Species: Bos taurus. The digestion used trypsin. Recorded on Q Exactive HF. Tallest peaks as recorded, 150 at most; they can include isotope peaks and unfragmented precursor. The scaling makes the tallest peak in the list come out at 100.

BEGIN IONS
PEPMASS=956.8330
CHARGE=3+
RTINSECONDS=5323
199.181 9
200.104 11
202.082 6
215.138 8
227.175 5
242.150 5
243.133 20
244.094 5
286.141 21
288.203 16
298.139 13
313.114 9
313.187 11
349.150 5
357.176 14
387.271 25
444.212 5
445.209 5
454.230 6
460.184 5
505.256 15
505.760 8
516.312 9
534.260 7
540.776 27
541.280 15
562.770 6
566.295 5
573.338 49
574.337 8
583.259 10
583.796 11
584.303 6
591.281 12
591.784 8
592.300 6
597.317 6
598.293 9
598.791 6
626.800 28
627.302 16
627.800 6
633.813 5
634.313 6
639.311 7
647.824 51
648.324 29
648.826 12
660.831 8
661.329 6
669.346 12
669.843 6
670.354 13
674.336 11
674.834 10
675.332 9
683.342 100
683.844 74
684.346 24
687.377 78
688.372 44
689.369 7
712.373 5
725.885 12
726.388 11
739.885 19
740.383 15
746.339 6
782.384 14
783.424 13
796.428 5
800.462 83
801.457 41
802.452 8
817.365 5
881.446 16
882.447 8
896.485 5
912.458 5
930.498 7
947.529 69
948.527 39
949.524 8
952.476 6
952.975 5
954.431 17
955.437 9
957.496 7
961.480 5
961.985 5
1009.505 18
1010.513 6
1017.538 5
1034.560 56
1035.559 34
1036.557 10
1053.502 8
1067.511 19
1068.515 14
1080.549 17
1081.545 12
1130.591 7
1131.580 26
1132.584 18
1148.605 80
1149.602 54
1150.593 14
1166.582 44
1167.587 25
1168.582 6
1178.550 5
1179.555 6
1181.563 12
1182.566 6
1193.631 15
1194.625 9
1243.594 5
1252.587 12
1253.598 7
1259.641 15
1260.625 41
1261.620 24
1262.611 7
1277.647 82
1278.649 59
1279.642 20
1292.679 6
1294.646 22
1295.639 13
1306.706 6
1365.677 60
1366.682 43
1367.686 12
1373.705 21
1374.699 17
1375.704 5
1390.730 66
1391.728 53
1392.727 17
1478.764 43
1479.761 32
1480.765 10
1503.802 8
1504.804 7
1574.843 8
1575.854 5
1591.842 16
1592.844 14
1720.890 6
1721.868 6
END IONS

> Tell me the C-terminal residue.
R = arginine.

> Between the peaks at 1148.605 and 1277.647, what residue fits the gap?
The step is 129.042; glutamate (E) has residue mass 129.043 and matches it.

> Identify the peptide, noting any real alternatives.
LGDPAEYAHLVQAIIENSFLNGEVIR 99%

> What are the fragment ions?
199.181 (int II-CO) | 200.104 (int QA) | 202.082 (int NS) | 215.138 (int IE-CO) | 227.175 (int II) | 243.133 (int IE) | 244.094 (int EN) | 286.141 (b3) | 288.203 (y2) | 298.139 (int PAE) | 313.187 (int QAI) | 349.150 (int NSF) | 357.176 (int IEN) | 387.271 (y3) | 444.212 (int IENS) | 454.230 (b5) | 516.312 (y4) | 534.260 (b10²⁺) | 566.295 (y10-NH3²⁺) | 573.338 (y5) | 574.337 (y5 isotope) | 583.796 (b11²⁺) | 584.303 (b11²⁺ isotope) | 639.311 (b12-NH3²⁺) | 647.824 (b12²⁺) | 648.324 (b12²⁺ isotope) | 648.826 (b12²⁺ 2nd isotope) | 670.354 (y6-NH3) | 674.336 (b13-H2O²⁺) | 674.834 (b13-H2O²⁺ isotope) | 675.332 (b13-H2O²⁺ 2nd isotope) | 683.342 (b13²⁺) | 683.844 (b13²⁺ isotope) | 684.346 (b13²⁺ 2nd isotope) | 687.377 (y6) | 739.885 (b14²⁺) | 740.383 (b14²⁺ isotope) | 746.339 (b7) | 796.428 (b15²⁺) | 800.462 (y7) | 817.365 (b8) | 930.498 (y8-NH3) | 947.529 (y8) | 948.527 (y8 isotope) | 949.524 (y8 2nd isotope) | 952.476 (b18-H2O²⁺) | 952.975 (b18-H2O²⁺ isotope) | 954.431 (b9) | 955.437 (b9 isotope) | 961.480 (b18²⁺) | 961.985 (b18²⁺ isotope) | 1017.538 (y9-NH3) | 1034.560 (y9) | 1035.559 (y9 isotope) | 1036.557 (y9 2nd isotope) | 1067.511 (b10) | 1068.515 (b10 isotope) | 1130.591 (y10-H2O) | 1131.580 (y10-NH3) | 1132.584 (y10-NH3 isotope) | 1148.605 (y10) | 1149.602 (y10 isotope) | 1166.582 (b11) | 1167.587 (b11 isotope) | 1168.582 (b11 2nd isotope) | 1259.641 (y11-H2O) | 1260.625 (y11-NH3) | 1261.620 (y11-NH3 isotope) | 1277.647 (y11) | 1278.649 (y11 isotope) | 1279.642 (y11 2nd isotope) | 1294.646 (b12) | 1295.639 (b12 isotope) | 1365.677 (b13) | 1366.682 (b13 isotope) | 1367.686 (b13 2nd isotope) | 1373.705 (y12-NH3) | 1374.699 (y12-NH3 isotope) | 1375.704 (y12-NH3 2nd isotope) | 1390.730 (y12) | 1391.728 (y12 isotope) | 1392.727 (y12 2nd isotope) | 1478.764 (b14) | 1479.761 (b14 isotope) | 1480.765 (b14 2nd isotope) | 1503.802 (y13) | 1504.804 (y13 isotope) | 1574.843 (y14) | 1575.854 (y14 isotope) | 1591.842 (b15) | 1592.844 (b15 isotope) | 1720.890 (b16)

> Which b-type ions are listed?
b3, b5, b7, b8, b9, b10, b11, b12, b13, b14, b15, b16 and b18.

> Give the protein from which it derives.
3-hydroxyacyl-CoA dehydrogenase type-2 (HSD17B10, O02691), residues 227 to 252.

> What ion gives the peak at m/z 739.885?
The m/z 739.885 peak is b14²⁺, meaning the first 14 residues (LGDPAEYAHLVQAI), charge 2+.